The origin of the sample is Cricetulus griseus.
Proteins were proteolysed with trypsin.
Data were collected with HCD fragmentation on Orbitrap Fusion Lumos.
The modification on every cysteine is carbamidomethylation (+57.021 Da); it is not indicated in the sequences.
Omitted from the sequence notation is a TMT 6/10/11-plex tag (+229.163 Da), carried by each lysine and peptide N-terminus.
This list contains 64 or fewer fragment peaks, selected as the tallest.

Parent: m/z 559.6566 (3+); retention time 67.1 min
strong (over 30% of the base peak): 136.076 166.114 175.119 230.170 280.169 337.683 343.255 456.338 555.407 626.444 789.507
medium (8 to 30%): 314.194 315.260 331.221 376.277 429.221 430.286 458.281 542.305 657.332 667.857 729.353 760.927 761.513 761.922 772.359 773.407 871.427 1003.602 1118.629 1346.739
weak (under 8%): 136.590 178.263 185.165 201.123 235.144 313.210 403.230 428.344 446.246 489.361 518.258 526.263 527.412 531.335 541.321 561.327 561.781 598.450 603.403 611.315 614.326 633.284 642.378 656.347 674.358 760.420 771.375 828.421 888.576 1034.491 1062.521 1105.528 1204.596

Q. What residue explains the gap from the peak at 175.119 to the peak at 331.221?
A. It works out to 156.102, which fits arginine (R) (residue mass 156.101).

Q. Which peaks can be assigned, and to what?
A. 626.444 b4; 166.114 y2^2; 555.407 b3; 456.338 b2; 230.170 whole tag; 136.076 imm. Y; 280.169 y4^2; 343.255 b1; 175.119 y1; 337.683 y5^2; 789.507 b5; 772.359 y6-17; 331.221 y2; 315.260 a1; 314.194 y2-17; 429.221 y3-17; 871.427 y7-17; 657.332 y5-17; 1003.602 b7; 1118.629 b8; 542.305 y4-17; 761.513 a5; 1346.739 b10; 667.857 y11^2; 1105.528 y9-17; 446.246 y3; 428.344 a2; 611.315 y10^2; 1034.491 y8-17; 541.321 y4-18; 674.358 y5; 656.347 y5-18; 313.210 y2-18; 561.781 y9^2; 527.412 a3; 1204.596 y10-17; 771.375 y6-18; 888.576 b6; 526.263 y8^2; 598.450 a4

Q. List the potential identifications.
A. LIVAYVDDLDRR
Match probability: 99%
Runners-up: none in contention

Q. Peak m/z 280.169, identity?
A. The signal at m/z 280.169 is annotated y4^2: the last 4 residues (LDRR), charge 2+.

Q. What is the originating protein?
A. Transcription elongation regulator 1 (Tcerg1, A0A9J7FCG0), residues 1093 to 1104 (other genes whose proteins hold it: 1).

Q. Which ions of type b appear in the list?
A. b1, b2, b3, b4, b5, b6, b7, b8 and b10.